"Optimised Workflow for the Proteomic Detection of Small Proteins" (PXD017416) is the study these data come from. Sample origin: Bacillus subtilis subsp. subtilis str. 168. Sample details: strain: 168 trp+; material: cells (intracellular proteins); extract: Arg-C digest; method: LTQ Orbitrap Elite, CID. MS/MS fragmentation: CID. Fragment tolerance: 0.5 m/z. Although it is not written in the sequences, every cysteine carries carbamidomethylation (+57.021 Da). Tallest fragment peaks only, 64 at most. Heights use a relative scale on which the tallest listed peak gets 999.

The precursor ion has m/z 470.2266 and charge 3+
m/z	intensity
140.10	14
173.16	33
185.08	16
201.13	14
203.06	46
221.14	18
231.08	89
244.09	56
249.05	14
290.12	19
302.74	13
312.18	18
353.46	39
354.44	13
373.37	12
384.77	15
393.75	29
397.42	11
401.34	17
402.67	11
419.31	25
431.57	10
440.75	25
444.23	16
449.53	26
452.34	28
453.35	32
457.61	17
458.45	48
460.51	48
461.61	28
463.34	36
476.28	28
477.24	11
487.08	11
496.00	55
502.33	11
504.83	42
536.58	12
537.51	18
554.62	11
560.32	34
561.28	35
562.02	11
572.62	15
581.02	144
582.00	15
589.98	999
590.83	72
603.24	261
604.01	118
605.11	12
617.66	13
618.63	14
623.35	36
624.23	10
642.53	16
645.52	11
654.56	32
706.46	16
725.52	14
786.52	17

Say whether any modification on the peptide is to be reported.
None to report.

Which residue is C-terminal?
The residue is arginine (R).

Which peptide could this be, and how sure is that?
TEGLQKEFGEDR (confident, 99%)

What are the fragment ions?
[(203.06, "a2"), (231.08, "b2"), (419.31, "y3"), (440.75, "y7++"), (476.28, "y4"), (477.24, "y4 isotope"), (504.83, "y8++"), (560.32, "b10++"), (561.28, "y9++"), (581.02, "y10-H2O++"), (589.98, "y10++"), (623.35, "y5"), (624.23, "y5 isotope"), (654.56, "y11++")]